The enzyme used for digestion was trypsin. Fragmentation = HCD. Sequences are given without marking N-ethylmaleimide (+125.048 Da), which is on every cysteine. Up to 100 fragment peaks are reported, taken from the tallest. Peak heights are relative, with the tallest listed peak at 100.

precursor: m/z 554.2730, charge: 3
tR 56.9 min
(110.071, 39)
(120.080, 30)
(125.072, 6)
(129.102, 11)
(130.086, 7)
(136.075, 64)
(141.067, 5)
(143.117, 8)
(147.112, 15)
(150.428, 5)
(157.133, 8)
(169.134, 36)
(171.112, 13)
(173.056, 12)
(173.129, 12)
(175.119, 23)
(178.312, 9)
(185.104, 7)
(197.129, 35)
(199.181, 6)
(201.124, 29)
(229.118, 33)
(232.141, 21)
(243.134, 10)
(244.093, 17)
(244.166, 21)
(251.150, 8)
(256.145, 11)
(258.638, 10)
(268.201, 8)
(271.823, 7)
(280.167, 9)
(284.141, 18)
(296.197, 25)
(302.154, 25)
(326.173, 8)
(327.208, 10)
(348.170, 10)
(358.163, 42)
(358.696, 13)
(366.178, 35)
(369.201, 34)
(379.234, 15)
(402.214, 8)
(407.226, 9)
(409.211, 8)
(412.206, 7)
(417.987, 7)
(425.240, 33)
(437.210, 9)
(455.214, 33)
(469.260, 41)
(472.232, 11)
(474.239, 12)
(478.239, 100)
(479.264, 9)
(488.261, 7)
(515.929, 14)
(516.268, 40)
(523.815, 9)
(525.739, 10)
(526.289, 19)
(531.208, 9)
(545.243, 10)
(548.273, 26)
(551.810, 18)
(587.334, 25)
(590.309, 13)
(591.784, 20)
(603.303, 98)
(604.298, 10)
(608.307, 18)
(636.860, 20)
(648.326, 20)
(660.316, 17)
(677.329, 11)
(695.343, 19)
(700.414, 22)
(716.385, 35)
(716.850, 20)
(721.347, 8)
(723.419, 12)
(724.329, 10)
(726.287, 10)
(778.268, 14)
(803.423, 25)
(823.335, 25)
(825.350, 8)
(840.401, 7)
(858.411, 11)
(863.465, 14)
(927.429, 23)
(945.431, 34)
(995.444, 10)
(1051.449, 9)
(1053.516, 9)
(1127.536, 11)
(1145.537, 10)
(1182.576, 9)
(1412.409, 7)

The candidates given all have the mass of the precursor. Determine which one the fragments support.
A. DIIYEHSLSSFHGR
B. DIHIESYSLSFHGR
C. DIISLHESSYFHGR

B
Matches among the b and y ions: 15 for A, 26 for B and 10 for C.

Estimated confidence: high, 99%
Fragment matches:
110.071,imm H
120.080,imm F
136.075,imm Y
175.119,y1
185.104,y3^2
201.124,a2
229.118,b2
232.141,y2
243.134,int. IE
251.150,int. IH
258.638,y4^2
302.154,y5^2
348.170,b6^2
358.696,y6^2
366.178,b3
369.201,y3
402.214,y7^2
478.239,y12^3
479.264,b4
516.268,y4
548.273,parent-H2O^3
591.784,y10^2
603.303,y5
608.307,b5
648.326,y11^2
677.329,b6-H2O
695.343,b6
716.385,y6
716.850,y12^2
803.423,y7
840.401,b7-H2O
858.411,b7
927.429,b8-H2O
945.431,b8
1053.516,y9
1127.536,b10-H2O
1145.537,b10
1182.576,y10